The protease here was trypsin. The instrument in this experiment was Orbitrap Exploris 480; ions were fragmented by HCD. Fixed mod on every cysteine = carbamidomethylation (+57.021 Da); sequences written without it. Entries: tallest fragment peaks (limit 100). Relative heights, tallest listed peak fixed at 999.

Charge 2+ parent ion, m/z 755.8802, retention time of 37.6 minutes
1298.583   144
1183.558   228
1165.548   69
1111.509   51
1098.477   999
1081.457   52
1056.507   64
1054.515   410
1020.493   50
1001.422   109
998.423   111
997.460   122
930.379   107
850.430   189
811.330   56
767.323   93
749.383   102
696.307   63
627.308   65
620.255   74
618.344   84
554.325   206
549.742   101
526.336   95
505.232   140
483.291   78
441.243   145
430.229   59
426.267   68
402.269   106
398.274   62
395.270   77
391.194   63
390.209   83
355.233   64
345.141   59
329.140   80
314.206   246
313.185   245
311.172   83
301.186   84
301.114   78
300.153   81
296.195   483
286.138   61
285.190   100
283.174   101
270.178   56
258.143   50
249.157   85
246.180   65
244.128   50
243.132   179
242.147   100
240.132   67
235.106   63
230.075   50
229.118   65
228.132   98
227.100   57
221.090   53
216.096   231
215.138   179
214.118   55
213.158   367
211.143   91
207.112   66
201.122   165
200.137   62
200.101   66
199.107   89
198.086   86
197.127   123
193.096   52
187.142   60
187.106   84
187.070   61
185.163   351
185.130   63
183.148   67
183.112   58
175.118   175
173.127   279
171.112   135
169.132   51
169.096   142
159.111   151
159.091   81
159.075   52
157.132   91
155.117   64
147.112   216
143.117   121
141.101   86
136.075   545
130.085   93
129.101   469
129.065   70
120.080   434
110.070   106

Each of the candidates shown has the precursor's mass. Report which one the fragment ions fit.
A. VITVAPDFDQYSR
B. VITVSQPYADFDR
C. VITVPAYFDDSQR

C; VITVPAYFDDSQR. Matched b and y ions by option: 7 for A, 6 for B and 12 for C.

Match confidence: 0.99
Marked peaks: 120.080: imm(F); 136.075: imm(Y); 175.118: y1; 185.163: a2; 213.158: b2; 296.195: b3-18; 314.206: b3; 390.209: y3; 395.270: b4-18; 505.232: y4; 549.742: y9^2+; 620.255: y5; 767.323: y6; 930.379: y7; 1001.422: y8; 1081.457: y9-17; 1098.477: y9; 1298.583: y11